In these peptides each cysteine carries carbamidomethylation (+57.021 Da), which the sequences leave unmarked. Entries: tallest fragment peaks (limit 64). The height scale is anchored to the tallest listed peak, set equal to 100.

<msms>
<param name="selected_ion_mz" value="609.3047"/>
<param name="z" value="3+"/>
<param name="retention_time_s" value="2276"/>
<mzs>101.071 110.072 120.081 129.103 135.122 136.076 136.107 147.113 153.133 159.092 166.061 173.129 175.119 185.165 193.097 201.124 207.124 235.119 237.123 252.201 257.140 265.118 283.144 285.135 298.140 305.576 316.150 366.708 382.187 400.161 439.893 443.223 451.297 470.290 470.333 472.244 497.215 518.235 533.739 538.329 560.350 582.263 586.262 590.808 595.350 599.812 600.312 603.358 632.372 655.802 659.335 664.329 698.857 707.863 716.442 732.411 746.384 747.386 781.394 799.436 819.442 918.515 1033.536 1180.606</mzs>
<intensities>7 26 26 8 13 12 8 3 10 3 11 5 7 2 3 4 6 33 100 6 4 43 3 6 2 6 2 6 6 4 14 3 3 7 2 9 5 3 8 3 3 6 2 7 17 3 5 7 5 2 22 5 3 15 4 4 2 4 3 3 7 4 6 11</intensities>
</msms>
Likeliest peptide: TYFPHFDVSHGSAQVK[Label:13C(6)] [99%]
Mods: a heavy SILAC label on K16
Chemical formula: C78[13C]6H118N22O24
Error: +1.8 ppm
Share of listed intensity explained: 75%
Observed mass: 1824.892 Da
Residues whose order the peaks leave open: T1-Y2, A13-Q14
Assigned peaks: {"237.123": "a2", "265.118": "b2", "235.119": "internal-PH", "120.081": "immonium F", "110.072": "immonium H", "659.335": "y12²⁺", "595.350": "y6", "707.863": "y13²⁺", "135.122": "y1-H2O", "136.076": "immonium Y", "1180.606": "y11", "153.133": "y1", "472.244": "y13³⁺", "136.107": "y1-NH3", "819.442": "y8", "101.071": "immonium Q", "590.808": "y11²⁺", "1033.536": "y10", "285.135": "internal-HF", "252.201": "y2", "382.187": "internal-FPH", "207.124": "internal-PH-CO", "366.708": "y7²⁺", "497.215": "internal-PHFD", "918.515": "y9", "732.411": "y7", "400.161": "internal-HFD", "257.140": "internal-HF-CO", "781.394": "y14²⁺", "538.329": "y5", "698.857": "y13-H2O²⁺", "451.297": "y4"}

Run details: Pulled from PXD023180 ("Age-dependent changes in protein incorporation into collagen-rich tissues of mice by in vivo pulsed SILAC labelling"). The sample was sourced from Mus musculus. Bone/cartilage: DTT/IAA, 4 M GuHCl, trypsin; plasma and cryomilled skin: urea/SDS extraction, methanol/chloroform precipitation, trypsin; C18 SPE. Nano-LC (50 cm EASY-Spray, 60 min gradient) on Orbitrap Fusion Lumos or Q Exactive HF. Sample conditions: treatment: pulsed SILAC heavy lysine diet. The digest was prepared with trypsin. The data were collected using HCD fragmentation.